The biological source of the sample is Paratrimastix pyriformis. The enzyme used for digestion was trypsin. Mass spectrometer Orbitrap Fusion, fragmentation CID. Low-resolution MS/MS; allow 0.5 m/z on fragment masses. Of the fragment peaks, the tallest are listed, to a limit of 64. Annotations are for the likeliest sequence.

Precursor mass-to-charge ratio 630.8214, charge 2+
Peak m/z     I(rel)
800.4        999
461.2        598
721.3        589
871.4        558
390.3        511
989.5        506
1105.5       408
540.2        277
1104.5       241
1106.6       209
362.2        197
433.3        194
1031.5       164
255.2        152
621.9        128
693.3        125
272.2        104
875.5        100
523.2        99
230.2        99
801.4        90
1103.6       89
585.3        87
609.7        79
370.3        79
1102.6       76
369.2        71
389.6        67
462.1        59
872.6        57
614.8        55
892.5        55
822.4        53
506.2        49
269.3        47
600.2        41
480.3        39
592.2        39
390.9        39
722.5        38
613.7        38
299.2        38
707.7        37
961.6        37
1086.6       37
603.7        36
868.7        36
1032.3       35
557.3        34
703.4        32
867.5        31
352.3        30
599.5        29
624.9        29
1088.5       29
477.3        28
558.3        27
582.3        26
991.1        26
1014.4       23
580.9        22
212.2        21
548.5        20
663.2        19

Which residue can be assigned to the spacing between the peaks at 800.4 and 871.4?
The interval measures 71.0 and matches alanine (A), residue mass 71.0.

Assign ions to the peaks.
y7 at 800.4 | b2 at 461.2 | b4 at 721.3 | y8 at 871.4 | b1 at 390.3 | b7 at 989.5 | y5 or b3-H2O at 540.2 | a1 at 362.2 | a2 at 433.3 | y2-NH3 at 255.2 | precursor-H2O(2+) at 621.9 | a4 at 693.3 | y2 at 272.2 | b6 at 875.5 | y7 13C at 801.4 | y3-NH3 at 369.2 | b2 13C at 462.1 | y8 13C at 872.6 | b4 13C at 722.5 | b8 at 1086.6 | y6(2+) at 352.3 | b3 at 558.3

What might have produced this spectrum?
[+229.1629]-C[+57.0215]APYPGNPR
Confidence in the match: 0.99

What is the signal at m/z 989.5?
The peak at m/z 989.5 is the ion b7, which here means the first 7 residues (CAPYPGN), charge 1+.